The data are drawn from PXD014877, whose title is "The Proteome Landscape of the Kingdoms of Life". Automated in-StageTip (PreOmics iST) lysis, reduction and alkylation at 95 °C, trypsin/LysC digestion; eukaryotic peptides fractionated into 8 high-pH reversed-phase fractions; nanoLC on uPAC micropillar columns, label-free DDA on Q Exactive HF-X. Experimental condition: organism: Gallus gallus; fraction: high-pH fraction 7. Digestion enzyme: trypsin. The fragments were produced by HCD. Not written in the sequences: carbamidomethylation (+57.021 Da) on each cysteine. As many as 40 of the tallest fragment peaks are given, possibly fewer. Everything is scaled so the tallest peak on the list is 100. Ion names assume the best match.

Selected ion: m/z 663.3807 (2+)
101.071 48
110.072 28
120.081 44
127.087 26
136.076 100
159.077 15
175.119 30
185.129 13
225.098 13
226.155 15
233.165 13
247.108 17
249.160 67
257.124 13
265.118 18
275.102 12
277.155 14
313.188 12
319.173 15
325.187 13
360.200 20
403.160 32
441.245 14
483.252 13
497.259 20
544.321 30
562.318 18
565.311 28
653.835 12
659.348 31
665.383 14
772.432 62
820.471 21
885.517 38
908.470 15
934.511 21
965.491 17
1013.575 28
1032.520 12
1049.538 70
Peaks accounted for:
  175.119 y1
  544.321 y5
  659.348 y6
  772.432 y7
  885.517 y8
  1013.575 y9
  185.129 b2
  313.188 b3
  441.245 b4
  562.318 y10-H2O²⁺
  101.071 imm Q
Top hit: IAQQILDGALQR
Confidence in the match: confident, 99%
PTMs: none; Chemical formula: C57H100N18O18; Calculated mass: 1324.7463 Da; Intensity explained: 31%; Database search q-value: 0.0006; Protein: Cytosolic Fe-S cluster assembly factor NUBP2 (NUBP2, Q5ZKV4); Organism: Gallus gallus; Observed mass: 1324.747 Da
Likely co-fragmented peptide: EYQLFLNNGPNSLHGGAR, charge 3, m/z 663.00; its peaks: y4 360.200, y5 497.259, y9 908.470, y10 965.491